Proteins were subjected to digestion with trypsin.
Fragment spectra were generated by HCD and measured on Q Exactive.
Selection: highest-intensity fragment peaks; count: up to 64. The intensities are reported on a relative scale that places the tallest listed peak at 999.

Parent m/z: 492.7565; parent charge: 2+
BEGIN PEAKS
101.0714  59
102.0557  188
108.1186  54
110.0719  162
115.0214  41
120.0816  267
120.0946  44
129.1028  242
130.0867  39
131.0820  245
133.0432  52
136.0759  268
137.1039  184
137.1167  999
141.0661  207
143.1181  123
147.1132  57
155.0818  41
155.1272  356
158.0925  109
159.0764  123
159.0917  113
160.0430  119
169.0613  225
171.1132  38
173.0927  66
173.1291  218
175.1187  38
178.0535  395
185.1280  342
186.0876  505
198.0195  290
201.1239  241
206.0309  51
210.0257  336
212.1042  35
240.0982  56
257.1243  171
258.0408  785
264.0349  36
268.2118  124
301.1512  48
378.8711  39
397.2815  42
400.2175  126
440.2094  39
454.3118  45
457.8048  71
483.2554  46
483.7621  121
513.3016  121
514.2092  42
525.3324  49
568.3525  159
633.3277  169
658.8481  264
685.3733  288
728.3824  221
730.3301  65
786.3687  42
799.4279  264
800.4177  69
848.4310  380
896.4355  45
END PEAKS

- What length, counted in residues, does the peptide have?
  Residue count: 9.

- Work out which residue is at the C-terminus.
  That is lysine (K).

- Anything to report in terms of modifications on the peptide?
  Yes, specifically carbamidomethylation on C4 and a heavy SILAC label on K9.

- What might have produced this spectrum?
  ANAC(cam)NSVIK(+8)
Chance of being right: 99%

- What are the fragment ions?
  y1 (155.1272) | y2 (268.2118) | y4 (454.3118) | y5 (568.3525) | y6 (728.3824) | y7 (799.4279) | y7 2+ (400.2175) | b2 (186.0876) | b3 (257.1243) | y1-H2O (137.1167) | y8-NH3 (896.4355) | b2-NH3 (169.0613) | b3-NH3 (240.0982) | a2 (158.0925) | internal NSV (301.1512) | C(cam) immonium (133.0432)

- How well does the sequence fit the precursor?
  Error in ppm: +3.5 (calculated m/z 492.7548).

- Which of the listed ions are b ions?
  b2 and b3.

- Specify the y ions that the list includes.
  y1, y2, y4, y5, y6 and y7.